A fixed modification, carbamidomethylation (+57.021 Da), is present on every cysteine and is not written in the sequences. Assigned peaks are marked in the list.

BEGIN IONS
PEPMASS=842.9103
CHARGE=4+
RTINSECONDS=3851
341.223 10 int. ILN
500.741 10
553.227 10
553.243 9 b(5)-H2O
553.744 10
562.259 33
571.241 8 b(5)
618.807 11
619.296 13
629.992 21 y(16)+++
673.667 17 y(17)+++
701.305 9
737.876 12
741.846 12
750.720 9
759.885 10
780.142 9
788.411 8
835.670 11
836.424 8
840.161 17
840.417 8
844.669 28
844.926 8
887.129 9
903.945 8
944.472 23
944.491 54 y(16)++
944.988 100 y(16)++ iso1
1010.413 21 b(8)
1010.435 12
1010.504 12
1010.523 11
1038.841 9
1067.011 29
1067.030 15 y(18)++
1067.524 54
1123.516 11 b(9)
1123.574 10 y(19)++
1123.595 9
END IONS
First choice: EQQNAFYEILNMPNLNEEQRN[+0.9840]GFIQSLK [outside chance]; EQQNAFYEILNMPN[+0.9840]LNEEQRNGFIQSLK [outside chance]; EQQNAFYEILNMPNLN[+0.9840]EEQRNGFIQSLK [outside chance]
Localization is not certain.
Measured neutral mass: 3367.612 Da

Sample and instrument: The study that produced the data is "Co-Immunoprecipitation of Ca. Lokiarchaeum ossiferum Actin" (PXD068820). In terms of species, the sample is from Candidatus Lokiarchaeum ossiferum. Recorded for this sample: material: formaldehyde-crosslinked cell lysate; treatment: IgG beads (control); extract: immunoprecipitation, on-bead digest. Proteolysis: trypsin. Data were collected on timsTOF HT.